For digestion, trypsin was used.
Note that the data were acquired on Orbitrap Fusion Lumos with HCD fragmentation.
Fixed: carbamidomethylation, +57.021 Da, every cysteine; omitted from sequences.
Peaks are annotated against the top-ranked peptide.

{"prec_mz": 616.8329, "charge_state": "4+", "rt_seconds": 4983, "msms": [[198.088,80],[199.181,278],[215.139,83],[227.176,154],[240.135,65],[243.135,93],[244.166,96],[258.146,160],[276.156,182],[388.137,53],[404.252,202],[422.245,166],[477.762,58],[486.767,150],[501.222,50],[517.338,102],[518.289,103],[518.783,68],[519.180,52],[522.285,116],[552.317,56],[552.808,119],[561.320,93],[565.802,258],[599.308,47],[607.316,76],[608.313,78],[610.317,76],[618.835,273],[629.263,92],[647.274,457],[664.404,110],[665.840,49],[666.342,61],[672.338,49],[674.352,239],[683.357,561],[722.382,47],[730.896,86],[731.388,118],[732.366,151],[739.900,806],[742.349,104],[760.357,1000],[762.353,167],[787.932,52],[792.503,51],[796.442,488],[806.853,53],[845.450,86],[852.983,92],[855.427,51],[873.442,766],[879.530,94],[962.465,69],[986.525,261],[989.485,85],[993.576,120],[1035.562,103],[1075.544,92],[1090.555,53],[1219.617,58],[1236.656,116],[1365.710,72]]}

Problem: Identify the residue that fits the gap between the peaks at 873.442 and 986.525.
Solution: The difference is 113.083, which corresponds to leucine or isoleucine (L/I), residue mass 113.084.

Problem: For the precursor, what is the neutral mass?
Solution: Neutral mass = 4 × (m/z − 1.00728) = 2463.302 Da.

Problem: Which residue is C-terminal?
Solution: K, that is, lysine.

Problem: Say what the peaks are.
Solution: int IL-CO 199.181, int EI-CO 215.139, int IL 227.176, int EI 243.135, y2-H2O 258.146, y2 276.156, int EEE 388.137, y3 404.252, int EEEI 501.222, y4 517.338, int MEEE 519.180, y9-H2O^2+ 552.317, y9-NH3^2+ 552.808, y9^2+ 561.320, y10-NH3^2+ 610.317, y10^2+ 618.835, b5-H2O 629.263, b5 647.274, y5 664.404, b11^2+ 672.338, y11-H2O^2+ 674.352, y11^2+ 683.357, y12-H2O^2+ 730.896, y12-NH3^2+ 731.388, a6 732.366, y12^2+ 739.900, b6-H2O 742.349, b6 760.357, y13-NH3^2+ 787.932, y6 792.503, y13^2+ 796.442, a7 845.450, y14^2+ 852.983, b7-H2O 855.427, b7 873.442, y7 879.530, b8 986.525, y8 993.576, y10 1236.656, y11 1365.710

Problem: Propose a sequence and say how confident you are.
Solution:
- KMEEEILLLEDQNSKFIKEK (prob. 99%)

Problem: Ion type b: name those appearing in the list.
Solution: b5, b6, b7, b8 and b11.

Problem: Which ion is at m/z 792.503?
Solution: Peak m/z 792.503 -> y6: the last 6 residues (KFIKEK), charge 1+.